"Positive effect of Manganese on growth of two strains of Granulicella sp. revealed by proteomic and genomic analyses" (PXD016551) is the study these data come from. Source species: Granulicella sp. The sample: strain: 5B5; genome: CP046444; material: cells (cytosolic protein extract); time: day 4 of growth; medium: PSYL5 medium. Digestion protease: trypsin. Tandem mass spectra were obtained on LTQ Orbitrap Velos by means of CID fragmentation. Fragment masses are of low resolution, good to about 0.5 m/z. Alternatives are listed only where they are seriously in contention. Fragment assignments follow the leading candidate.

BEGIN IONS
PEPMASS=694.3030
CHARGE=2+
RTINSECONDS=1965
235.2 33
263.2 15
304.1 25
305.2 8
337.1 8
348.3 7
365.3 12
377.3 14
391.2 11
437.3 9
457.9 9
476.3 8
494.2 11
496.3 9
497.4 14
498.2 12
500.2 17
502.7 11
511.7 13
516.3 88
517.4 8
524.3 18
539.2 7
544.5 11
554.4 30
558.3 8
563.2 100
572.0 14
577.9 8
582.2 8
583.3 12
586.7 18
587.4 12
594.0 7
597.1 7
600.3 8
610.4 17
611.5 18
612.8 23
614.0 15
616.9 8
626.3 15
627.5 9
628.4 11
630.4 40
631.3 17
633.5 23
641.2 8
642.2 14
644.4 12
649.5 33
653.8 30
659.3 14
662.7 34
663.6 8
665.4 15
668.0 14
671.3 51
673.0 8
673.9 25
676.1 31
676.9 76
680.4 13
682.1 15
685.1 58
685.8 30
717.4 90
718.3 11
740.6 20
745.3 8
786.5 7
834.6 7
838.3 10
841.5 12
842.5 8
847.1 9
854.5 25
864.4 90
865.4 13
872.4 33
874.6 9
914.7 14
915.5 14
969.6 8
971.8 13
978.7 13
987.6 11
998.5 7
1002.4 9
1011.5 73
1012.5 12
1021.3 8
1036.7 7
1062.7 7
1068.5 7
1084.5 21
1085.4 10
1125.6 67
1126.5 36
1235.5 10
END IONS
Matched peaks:
235.2: a2
263.2: b2
304.1: y2
377.3: b3
496.3: a4
516.3: y4
517.4: y4 13C
524.3: b4
563.2: y9^2+
630.4: y5
631.3: y5 13C
671.3: b5
685.1: parent-H2O^2+
717.4: y6
718.3: y6 13C
854.5: b7-H2O
864.4: y7
865.4: y7 13C
872.4: b7
969.6: b8
1011.5: y8
1012.5: y8 13C
1084.5: b9
1085.4: b9 13C
1125.6: y9
1126.5: y9 13C
Top hit: YVNFM[Oxidation]SNPDER
Probability correct: 0.99
Also possible: nothing close
Monoisotopic mass: 1386.5874 Da | Backbone bonds with an ion: 8 of 10 | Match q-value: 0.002 | Protein match: Alpha-amylase family protein (GRAN_1943, A0A4Q0T4P0) | Position in protein: 667-677 | Observed mass: 1386.591 Da | Stretches of unproven order: Y1-V2, E10-R11